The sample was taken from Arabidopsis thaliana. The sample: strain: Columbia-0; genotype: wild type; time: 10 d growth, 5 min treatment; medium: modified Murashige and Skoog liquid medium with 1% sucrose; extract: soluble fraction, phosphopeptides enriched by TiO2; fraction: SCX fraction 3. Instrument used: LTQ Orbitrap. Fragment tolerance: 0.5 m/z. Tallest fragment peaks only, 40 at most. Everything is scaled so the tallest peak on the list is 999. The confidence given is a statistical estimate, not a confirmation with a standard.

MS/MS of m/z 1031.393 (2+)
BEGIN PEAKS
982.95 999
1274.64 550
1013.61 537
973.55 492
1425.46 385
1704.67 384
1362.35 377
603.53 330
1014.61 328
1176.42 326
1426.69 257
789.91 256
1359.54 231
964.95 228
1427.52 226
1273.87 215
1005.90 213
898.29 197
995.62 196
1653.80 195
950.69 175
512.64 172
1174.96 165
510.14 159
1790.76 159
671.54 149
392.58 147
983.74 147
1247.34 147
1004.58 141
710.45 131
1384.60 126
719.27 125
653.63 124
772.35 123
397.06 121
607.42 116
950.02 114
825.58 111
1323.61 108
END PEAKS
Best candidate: unidentified
Neutral mass: 2060.771 Da